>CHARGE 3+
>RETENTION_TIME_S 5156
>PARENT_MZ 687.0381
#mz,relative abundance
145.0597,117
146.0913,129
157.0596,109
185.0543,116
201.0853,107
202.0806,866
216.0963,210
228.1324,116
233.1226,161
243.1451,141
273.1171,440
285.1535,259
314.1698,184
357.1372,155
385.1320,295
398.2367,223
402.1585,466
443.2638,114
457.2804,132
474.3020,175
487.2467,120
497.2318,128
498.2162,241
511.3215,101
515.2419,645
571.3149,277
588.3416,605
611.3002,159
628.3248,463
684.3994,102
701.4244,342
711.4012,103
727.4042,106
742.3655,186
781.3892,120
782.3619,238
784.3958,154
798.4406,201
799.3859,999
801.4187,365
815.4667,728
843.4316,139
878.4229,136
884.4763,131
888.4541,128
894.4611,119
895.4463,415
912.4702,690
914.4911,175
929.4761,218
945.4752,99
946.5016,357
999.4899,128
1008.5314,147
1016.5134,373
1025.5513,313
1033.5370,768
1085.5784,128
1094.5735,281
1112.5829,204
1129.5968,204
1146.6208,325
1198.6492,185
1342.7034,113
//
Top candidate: SNAELINGLLSMNLNKLSGA
Confidence: 90%
Not ruled out: -
PTMs: none
Elemental formula: C87H151N25O30S
Error: +7.1 ppm
Explained intensity: 62%
Observed mass: 2058.092 Da
Residues the ladder does not order: S1-N2, M12-A20
Interpreted peaks: 202.0806 is b2 +SN | 273.1171 is b3 +A | 402.1585 is b4 +E | 515.2419 is b5 +L | 628.3248 is b6 +I | 742.3655 is b7 +N | 799.3859 is b8 +G | 912.4702 is b9 +L | 1025.5513 is b10 +L | 1112.5829 is b11 +S | 216.0963 is y3-H2O | 571.3149 is y6-H2O | 684.3994 is y7-H2O | 798.4406 is y8-H2O | 929.4761 is y9-H2O | 1016.5134 is y10-H2O | 1129.5968 is y11-H2O | 185.0543 is b2-NH3 | 385.1320 is b4-NH3 | 497.2318 is b5-H2O | 498.2162 is b5-NH3 | 611.3002 is b6-NH3 | 782.3619 is b8-NH3 | 894.4611 is b9-H2O | 895.4463 is b9-NH3 | 1008.5314 is b10-NH3 | 1094.5735 is b11-H2O | 487.2467 is a5 | 884.4763 is a9 | 145.0597 is internal SG | 201.0853 is internal AE | 228.1324 is internal IN | 243.1451 is internal NK | 285.1535 is internal ING | 314.1698 is internal AEL | 398.2367 is internal LING

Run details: The sample originates from Caenorhabditis elegans. Sample conditions: material: whole worms (adult hermaphrodites); time: day 2 of adulthood; medium: liquid culture with E. coli OP50; extract: methanol/water/acetic acid peptide extract, delipidated, size-excluded, C18 desalted. Enzyme: none (no digestion step). MS used: Q Exactive.